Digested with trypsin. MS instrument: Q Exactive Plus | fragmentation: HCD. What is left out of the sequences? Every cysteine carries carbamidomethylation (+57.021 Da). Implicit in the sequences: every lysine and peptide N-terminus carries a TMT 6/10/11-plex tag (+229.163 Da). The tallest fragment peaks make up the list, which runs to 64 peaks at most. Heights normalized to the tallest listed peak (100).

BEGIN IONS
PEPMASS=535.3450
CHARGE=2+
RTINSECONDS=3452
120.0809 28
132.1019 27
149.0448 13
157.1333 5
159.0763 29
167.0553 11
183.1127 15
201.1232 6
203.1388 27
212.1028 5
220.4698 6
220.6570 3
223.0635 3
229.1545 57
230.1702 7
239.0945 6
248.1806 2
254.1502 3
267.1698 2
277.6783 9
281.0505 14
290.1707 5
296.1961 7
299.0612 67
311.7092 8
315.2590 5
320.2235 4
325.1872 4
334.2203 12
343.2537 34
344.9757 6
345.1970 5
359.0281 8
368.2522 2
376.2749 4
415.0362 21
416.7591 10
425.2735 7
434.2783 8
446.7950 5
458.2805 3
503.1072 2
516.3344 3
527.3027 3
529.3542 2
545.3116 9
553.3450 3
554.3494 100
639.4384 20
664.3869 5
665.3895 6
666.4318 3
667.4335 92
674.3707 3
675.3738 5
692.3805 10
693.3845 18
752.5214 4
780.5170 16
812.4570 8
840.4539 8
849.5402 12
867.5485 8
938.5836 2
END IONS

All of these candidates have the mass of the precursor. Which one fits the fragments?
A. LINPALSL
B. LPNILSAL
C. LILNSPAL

Answer: B, LPNILSAL. Matched ions (b and y): 4 for A, 10 for B and 5 for C.

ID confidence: confident, 99%
Ions assigned:
m/z 132.1019: y1
m/z 203.1388: y2
m/z 230.1702: intact tag
m/z 290.1707: y3
m/z 315.2590: a1
m/z 325.1872: int(PNI)
m/z 343.2537: b1
m/z 516.3344: y5
m/z 554.3494: b3
m/z 639.4384: a4
m/z 667.4335: b4
m/z 752.5214: a5
m/z 780.5170: b5
m/z 849.5402: b6-H2O
m/z 867.5485: b6
m/z 938.5836: b7